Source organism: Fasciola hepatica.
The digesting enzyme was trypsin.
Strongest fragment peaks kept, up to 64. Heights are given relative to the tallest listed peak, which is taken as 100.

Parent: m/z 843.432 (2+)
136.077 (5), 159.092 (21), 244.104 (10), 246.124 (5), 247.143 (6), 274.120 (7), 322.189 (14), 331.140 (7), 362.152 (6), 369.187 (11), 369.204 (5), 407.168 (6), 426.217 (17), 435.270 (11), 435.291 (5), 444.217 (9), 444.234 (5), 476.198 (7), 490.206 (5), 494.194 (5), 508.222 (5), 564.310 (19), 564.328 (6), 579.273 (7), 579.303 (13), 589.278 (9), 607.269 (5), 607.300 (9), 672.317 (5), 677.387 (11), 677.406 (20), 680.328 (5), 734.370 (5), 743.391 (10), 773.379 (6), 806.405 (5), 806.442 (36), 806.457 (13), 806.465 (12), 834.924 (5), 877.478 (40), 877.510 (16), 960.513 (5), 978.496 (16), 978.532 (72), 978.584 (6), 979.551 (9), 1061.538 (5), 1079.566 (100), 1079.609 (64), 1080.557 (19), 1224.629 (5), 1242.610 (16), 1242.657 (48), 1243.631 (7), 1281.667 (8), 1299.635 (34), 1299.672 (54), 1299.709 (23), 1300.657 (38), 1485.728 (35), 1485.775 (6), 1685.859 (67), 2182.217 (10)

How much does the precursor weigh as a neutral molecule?
Result 1684.849 Da; calc: (m/z − 1.00728) × 2.

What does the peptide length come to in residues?
Number of residues: 14.

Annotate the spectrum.
y2 at 322.189; y3 at 435.270; y4 at 564.310; y5 at 677.406; y6 at 806.442; y7 at 877.478; y8 at 978.532; y9 at 1079.566; y10 at 1242.657; y11 at 1299.672; y12 at 1485.728; b4 at 444.217; y8-18 at 960.513; y10-18 at 1224.629; y11-18 at 1281.667; y12-18^2 at 734.370; b3-18 at 369.187; b4-18 at 426.217; b5-18 at 589.278; parent-17^2 at 834.924; parent at 1685.859; int. SW-28 at 246.124; int. SW at 274.120; int. SWG at 331.140; int. WGY at 407.168; int. WGYT at 508.222; Imm-Y at 136.077; Imm-W at 159.092

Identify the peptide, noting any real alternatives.
LSWGYTTAELEIFR
How sure: 0.99